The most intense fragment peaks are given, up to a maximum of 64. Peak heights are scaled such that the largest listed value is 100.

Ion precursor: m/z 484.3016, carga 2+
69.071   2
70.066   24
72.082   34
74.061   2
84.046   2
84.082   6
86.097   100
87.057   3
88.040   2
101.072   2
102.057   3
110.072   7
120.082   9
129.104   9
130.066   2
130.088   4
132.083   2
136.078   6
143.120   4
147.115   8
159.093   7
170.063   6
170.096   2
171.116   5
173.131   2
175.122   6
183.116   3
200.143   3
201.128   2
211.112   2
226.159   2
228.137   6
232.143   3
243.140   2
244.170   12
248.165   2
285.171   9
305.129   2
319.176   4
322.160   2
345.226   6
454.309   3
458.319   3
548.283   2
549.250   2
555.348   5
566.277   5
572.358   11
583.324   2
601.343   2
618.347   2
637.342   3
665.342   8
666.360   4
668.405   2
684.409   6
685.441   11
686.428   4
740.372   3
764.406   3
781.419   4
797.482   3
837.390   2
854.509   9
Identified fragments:
  86.097 imm. L/I
  70.066 imm. P
  244.170 y2
  854.509 y8
  129.104 y1-H2O
  147.115 y1
  684.409 y6
  84.082 imm. K-NH3
  555.348 y5
  171.116 b2
  130.088 y1-NH3
  143.120 a2
  454.309 y4
  102.057 imm. E
  797.482 y7
  226.159 y2-H2O
  243.140 internal IE
  74.061 imm. T
  84.046 imm. E-H2O
Leading candidate: LGIETPLPK (prob. 0.85)
Chemical formula: C45H78N10O13
Error: +14.1 ppm
Explained intensity: 50%
Cleavages seen: 7 of 8
Protein match: Intercellular adhesion molecule 1 (ICAM1, P05362)
Taxon: Homo sapiens
Neutral mass: 966.589 Da
Cleavage: one end was not made by the enzyme

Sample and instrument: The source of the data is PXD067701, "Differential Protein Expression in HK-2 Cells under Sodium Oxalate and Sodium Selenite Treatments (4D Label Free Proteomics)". Taxonomy: Homo sapiens. Sample details: strain: HK-2; material: cells. The proteins underwent trypsin digestion. Instrument and fragmentation method: Q Exactive, HCD.